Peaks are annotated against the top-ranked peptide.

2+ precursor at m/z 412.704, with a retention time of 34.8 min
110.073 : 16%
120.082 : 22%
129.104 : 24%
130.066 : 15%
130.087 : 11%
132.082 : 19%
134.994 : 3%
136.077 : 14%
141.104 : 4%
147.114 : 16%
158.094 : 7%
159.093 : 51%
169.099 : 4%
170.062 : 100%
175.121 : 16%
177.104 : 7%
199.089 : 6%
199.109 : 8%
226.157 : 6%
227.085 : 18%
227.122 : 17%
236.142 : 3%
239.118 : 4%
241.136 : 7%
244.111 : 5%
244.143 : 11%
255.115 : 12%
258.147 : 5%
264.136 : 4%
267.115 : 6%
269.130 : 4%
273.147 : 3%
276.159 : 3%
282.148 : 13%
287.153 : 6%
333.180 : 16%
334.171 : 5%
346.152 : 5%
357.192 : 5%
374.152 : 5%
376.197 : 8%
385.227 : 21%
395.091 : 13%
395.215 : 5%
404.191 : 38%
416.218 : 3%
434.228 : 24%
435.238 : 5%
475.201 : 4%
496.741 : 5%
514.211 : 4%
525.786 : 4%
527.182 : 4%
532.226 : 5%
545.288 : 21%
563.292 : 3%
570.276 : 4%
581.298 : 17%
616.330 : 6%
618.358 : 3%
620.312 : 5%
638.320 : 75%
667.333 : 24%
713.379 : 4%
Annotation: 147.114 = y1 +K, 276.159 = y2 +Q[Deamidated], 333.180 = y3 +G, 434.228 = y4 +T, 581.298 = y5 +F, 638.320 = y6 +G, 244.111 = b2 +WG, 129.104 = y1-H2O, 130.087 = y1-NH3, 258.147 = y2-H2O, 416.218 = y4-H2O, 563.292 = y5-H2O, 282.148 = y5-H2O++, 620.312 = y6-H2O, 404.191 = precursor-NH3++, 120.082 = imm(F), 159.093 = imm(W)
Match: WGFTGQ[Deamidated]K (firm)
Mods: deamidation on Q6 | Chemical formula: C39H53N9O11 | Calculated monoisotopic mass: 823.3865 Da | Bonds covered: 6 of 6 | Taxon: Homo sapiens | Measured neutral mass: 823.393 Da | Stretches of unproven order: none

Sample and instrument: Biological source: Homo sapiens. Digestion enzyme: trypsin. The data were collected using HCD fragmentation.